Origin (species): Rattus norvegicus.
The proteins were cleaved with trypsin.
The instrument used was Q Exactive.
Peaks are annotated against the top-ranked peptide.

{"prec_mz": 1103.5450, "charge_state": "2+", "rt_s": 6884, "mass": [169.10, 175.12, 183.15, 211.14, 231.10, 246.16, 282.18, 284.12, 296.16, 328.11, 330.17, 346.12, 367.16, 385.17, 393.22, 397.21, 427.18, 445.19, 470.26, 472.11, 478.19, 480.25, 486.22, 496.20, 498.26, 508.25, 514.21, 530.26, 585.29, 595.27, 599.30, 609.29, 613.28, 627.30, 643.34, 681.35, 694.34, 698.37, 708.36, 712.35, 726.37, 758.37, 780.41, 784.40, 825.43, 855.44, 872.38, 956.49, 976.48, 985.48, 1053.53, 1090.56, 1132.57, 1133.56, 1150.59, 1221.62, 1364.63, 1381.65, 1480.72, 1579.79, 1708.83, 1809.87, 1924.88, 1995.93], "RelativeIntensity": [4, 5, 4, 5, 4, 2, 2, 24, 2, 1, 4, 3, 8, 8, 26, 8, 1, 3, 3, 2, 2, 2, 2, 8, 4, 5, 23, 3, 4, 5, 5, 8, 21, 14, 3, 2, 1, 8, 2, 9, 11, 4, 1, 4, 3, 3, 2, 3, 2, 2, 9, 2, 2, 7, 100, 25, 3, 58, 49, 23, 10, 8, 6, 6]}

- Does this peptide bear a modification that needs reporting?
  Yes, the peptide has carbamidomethylation on C9.

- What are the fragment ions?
  169.10 internal PA, 175.12 y1, 183.15 a2, 211.14 b2, 231.10 internal TE, 246.16 y2, 282.18 b3, 284.12 internal PAD, 296.16 internal PPT, 328.11 internal DTE-18, 330.17 internal TEV, 346.12 internal DTE, 385.17 internal PADT, 393.22 y3, 397.21 b4, 445.19 internal DTEV, 470.26 a5, 480.25 b5-18, 498.26 b5, 508.25 y4, 514.21 internal PADTE, 530.26 internal PPTAY, 599.30 a6, 609.29 b6-18, 613.28 internal PADTEV, 627.30 b6, 643.34 internal PPTAYI, 698.37 a7, 708.36 b7-18, 726.37 b7, 784.40 y6, 825.43 b8, 855.44 y7, 956.49 y8, 1053.53 y9, 1132.57 y10-18, 1133.56 y10-17, 1150.59 y10, 1221.62 y11, 1364.63 y12-17, 1381.65 y12, 1480.72 y13, 1579.79 y14, 1708.83 y15, 1809.87 y16, 1995.93 y18

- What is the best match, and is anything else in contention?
  * LPADTEVVC(cam)APPTAYIDFAR	99%

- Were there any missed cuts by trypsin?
  No site was missed.